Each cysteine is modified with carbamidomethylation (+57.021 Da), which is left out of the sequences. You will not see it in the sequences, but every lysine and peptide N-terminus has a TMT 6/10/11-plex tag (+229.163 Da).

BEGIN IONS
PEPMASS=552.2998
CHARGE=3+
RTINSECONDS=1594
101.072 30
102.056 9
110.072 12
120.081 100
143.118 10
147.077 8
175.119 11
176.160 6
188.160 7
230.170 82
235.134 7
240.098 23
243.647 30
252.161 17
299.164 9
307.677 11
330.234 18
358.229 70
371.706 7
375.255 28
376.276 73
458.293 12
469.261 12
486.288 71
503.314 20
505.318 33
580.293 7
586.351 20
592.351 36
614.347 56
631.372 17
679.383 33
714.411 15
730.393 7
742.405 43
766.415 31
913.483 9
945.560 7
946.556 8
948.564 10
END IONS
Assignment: QQQQFSSSEK
Confidence in the match: very strong, 99%
Mods: only the fixed ones
Elemental formula: C65[13C]8H117N17[15N]2O24
Monoisotopic mass: 1653.8728 Da
Matched intensity: 74%
From protein: Trimeric intracellular cation channel type B (Tmem38b, Q9DAV9)
Taxon: Mus musculus
Order not fixed by the main ion series: none
Peaks accounted for: 101.072 = Q immonium, 102.056 = E immonium, 120.081 = F immonium, 230.170 = whole tag, 330.234 = a1+, 358.229 = b1+, 376.276 = y1+, 458.293 = a2+, 469.261 = b2-NH3+, 486.288 = b2+, 505.318 = y2+, 586.351 = a3+, 592.351 = y3+, 614.347 = b3+, 679.383 = y4+, 714.411 = a4+, 742.405 = b4+, 766.415 = y5+, 913.483 = y6+

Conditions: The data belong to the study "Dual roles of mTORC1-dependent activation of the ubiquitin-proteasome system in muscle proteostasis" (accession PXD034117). The sample is from Mus musculus. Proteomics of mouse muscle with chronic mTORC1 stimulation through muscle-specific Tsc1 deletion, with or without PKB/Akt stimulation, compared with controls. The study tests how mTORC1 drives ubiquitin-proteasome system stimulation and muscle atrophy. Digest: trypsin. Spectra were acquired on Q Exactive HF.